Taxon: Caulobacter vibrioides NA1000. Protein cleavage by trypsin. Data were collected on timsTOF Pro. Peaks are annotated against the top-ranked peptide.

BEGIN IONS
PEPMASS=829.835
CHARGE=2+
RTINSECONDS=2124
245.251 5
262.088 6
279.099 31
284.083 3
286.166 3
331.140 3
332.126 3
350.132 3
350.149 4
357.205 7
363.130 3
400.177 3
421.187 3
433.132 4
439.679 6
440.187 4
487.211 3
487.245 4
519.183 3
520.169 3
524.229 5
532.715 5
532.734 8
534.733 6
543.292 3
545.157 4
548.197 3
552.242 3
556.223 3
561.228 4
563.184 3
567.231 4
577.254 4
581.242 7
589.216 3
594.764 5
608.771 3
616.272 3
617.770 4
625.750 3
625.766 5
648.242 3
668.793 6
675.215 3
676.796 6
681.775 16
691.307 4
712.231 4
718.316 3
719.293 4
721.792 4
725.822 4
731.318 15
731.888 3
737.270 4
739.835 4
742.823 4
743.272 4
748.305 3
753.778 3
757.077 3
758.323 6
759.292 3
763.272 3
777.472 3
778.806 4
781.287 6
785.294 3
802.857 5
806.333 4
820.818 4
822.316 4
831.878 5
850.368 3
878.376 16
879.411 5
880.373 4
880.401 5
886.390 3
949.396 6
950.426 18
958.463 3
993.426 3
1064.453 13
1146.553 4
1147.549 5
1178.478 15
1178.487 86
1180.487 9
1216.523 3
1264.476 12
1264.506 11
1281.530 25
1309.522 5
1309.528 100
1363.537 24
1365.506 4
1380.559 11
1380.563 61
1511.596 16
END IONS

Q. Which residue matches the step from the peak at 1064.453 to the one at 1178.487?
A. A difference of 114.034 is observed; it matches asparagine (N), residue mass 114.043.

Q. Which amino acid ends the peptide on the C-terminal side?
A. E = glutamate.

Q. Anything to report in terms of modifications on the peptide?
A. No modification to report.

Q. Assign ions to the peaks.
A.
m/z 1309.528: b12
m/z 1178.487: b11
m/z 1380.563: b13
m/z 279.099: y2
m/z 1281.530: a12
m/z 1363.537: b13-NH3
m/z 878.376: b8
m/z 1511.596: b14
m/z 681.775: b13-H2O++
m/z 731.318: b7
m/z 1064.453: b10
m/z 532.734: b10++
m/z 581.242: b11-NH3++
m/z 781.287: y7
m/z 820.818: precursor-H2O++
m/z 487.245: b5
m/z 332.126: y3-H2O
m/z 763.272: y7-H2O
m/z 350.132: y3

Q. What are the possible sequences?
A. RGAAMEDFADNMAME
Confidence: 99%